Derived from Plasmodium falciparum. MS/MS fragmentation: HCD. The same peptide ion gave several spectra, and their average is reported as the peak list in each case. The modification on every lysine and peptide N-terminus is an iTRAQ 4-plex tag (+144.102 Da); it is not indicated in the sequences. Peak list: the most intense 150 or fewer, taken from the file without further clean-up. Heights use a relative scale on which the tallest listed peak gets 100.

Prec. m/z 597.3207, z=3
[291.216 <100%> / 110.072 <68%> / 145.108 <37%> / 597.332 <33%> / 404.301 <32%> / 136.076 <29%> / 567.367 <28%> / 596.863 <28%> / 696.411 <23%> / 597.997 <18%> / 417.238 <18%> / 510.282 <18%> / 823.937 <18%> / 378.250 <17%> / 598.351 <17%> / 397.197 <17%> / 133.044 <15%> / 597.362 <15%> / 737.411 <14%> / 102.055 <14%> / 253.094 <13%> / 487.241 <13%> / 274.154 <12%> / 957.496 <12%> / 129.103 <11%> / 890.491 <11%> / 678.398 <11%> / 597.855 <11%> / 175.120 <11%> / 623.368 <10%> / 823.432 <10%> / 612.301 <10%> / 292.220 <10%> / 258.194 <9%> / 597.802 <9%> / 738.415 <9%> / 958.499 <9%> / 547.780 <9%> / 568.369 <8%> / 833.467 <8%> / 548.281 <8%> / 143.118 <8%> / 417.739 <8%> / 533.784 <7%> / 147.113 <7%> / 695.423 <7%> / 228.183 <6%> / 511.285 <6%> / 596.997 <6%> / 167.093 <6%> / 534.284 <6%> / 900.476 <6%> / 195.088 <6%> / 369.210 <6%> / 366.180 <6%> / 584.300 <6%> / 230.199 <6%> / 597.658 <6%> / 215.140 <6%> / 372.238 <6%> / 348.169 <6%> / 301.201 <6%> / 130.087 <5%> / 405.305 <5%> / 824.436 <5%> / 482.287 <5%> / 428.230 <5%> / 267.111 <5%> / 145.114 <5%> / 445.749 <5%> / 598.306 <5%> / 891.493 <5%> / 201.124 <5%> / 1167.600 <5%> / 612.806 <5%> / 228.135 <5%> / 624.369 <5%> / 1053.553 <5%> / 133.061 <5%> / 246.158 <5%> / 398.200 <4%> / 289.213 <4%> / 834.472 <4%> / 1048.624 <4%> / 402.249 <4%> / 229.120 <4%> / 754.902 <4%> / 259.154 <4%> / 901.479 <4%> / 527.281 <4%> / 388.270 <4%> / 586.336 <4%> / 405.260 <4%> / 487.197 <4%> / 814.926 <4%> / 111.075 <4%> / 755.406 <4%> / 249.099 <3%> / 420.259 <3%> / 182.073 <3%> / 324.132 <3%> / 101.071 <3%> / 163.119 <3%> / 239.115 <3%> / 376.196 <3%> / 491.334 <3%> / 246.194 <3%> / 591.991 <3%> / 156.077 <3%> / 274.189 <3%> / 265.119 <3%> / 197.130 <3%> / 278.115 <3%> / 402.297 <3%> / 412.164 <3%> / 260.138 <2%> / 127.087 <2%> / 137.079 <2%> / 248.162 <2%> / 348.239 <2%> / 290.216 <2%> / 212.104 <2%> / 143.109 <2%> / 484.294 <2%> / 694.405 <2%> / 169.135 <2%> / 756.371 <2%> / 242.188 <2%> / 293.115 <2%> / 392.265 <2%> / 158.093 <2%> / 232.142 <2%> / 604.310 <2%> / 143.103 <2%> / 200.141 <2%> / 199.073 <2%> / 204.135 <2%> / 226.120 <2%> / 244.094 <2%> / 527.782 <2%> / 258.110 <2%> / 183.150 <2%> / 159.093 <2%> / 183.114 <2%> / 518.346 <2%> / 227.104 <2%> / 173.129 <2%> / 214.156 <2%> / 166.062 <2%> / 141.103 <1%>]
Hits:
1. HDLINYGHEYIK [99%]
Formula: C77[13C]6H124N20[15N]2O22
Bond coverage: 11 of 11
Order not fixed by the main ion series: none
Peak assignments: 102.055 (immonium E) | 110.072 (immonium H) | 111.075 (immonium H isotope) | 136.076 (immonium Y) | 137.079 (immonium Y isotope) | 145.108 (whole tag) | 167.093 (int(GH-CO)) | 195.088 (int(GH)) | 200.141 (int(IN-CO)) | 201.124 (int(DL-CO)) | 228.135 (int(IN)) | 229.120 (int(DL)) | 239.115 (int(HE-CO)) | 249.099 (int(HE-H2O)) | 265.119 (int(EY-CO)) | 267.111 (int(HE)) | 274.189 (y1-NH3) | 278.115 (int(NY)) | 291.216 (y1) | 292.220 (y1 isotope) | 293.115 (int(EY)) | 324.132 (int(GHE)) | 369.210 (b5^2) | 397.197 (b2) | 398.200 (b2 isotope) | 404.301 (y2) | 405.305 (y2 isotope) | 417.238 (y5^2) | 417.739 (y5^2 isotope) | 445.749 (y6^2) | 482.287 (a3) | 487.197 (int(YGHE)) | 510.282 (b3) | 511.285 (b3 isotope) | 527.281 (y7^2) | 527.782 (y7^2 isotope) | 547.780 (b8^2) | 548.281 (b8^2 isotope) | 567.367 (y3) | 568.369 (y3 isotope) | 584.300 (y8^2) | 597.332 (parent^3) | 597.658 (parent^3 isotope) | 612.301 (b9^2) | 612.806 (b9^2 isotope) | 623.368 (b4) | 624.369 (b4 isotope) | 678.398 (y4-H2O) | 696.411 (y4) | 737.411 (b5) | 738.415 (b5 isotope) | 754.902 (y11^2) | 755.406 (y11^2 isotope) | 833.467 (y5) | 834.472 (y5 isotope) | 890.491 (y6) | 891.493 (y6 isotope) | 900.476 (b6) | 901.479 (b6 isotope) | 957.496 (b7) | 958.499 (b7 isotope) | 1053.553 (y7) | 1167.600 (y8)